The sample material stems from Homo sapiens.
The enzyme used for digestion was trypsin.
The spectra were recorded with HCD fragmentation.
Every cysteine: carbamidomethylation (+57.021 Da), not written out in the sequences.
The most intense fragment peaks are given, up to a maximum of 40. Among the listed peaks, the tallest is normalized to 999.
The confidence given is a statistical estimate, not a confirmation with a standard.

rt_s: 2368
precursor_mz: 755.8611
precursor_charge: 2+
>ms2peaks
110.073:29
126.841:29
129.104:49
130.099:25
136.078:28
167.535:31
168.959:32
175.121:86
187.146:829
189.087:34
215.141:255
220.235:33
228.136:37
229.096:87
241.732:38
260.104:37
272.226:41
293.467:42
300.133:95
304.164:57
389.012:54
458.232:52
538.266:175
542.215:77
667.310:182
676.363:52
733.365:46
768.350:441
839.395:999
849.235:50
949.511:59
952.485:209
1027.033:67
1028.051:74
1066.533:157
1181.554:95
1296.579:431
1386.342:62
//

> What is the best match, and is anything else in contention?
- TLDN[Deamidated]NLATEAYER	0.98

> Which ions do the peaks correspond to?
| m/z | ion |
|---|---|
| 175.121 | y(1) |
| 304.164 | y(2) |
| 538.266 | y(4) |
| 667.310 | y(5) |
| 768.350 | y(6) |
| 839.395 | y(7) |
| 952.485 | y(8) |
| 1066.533 | y(9) |
| 1181.554 | y(10) |
| 1296.579 | y(11) |
| 215.141 | b(2) |
| 542.215 | b(5)-17 |
| 187.146 | a(2) |
| 228.136 | int NL |
| 136.078 | imm(Y) |

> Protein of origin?
Serine/threonine-protein kinase MRCK alpha (CDC42BPA, Q5VT25), residues 434 to 446.

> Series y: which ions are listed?
y1, y2, y4, y5, y6, y7, y8, y9, y10 and y11.

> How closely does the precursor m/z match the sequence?
The deviation from the calculated m/z of 755.8546 is +8.6 ppm.